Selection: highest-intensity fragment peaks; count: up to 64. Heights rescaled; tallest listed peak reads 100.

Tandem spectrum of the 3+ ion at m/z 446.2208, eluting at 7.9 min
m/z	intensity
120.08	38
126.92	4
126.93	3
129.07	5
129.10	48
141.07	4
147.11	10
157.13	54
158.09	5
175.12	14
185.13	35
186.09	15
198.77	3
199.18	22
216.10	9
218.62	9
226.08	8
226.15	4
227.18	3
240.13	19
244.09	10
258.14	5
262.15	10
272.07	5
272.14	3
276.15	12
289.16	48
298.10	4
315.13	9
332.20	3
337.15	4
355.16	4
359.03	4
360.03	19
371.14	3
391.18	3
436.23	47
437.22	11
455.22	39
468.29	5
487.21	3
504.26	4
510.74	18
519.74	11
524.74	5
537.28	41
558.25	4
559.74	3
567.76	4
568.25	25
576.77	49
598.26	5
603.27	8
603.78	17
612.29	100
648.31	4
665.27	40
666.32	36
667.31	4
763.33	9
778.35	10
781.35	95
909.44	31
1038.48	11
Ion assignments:
  175.12 y1 +R
  289.16 y3 +GG
  436.23 y4 +F
  218.62 y4^2+
  537.28 y5 +T
  666.32 y6 +E
  781.35 y7 +D
  391.18 y7^2+
  909.44 y8 +K
  455.22 y8^2+
  1038.48 y9 +E
  519.74 y9^2+
  576.77 y10^2+ +N
  612.29 y11^2+ +A
  185.13 b2 +IA
  158.09 y1-NH3
  272.14 y3-NH3
  648.31 y6-H2O
  763.33 y7-H2O
  510.74 y9-H2O^2+
  567.76 y10-H2O^2+
  568.25 y10-NH3^2+
  603.78 y11-NH3^2+
  157.13 a2
  186.09 int AN
  216.10 int NE-CO
  226.08 int NE-H2O
  240.13 int EK-H2O
  244.09 int NE
  258.14 int EK
  315.13 int ANE
  120.08 immonium F
First choice: IANEKDETFGGR (high, 99%)
Elemental formula: C56H89N17O21 | Precursor mass error: -1.0 ppm | Share of listed intensity explained: 75% | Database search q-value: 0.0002 | Stretches of unproven order: none

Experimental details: Proteolytic enzyme: trypsin. Note that fragmentation was by HCD.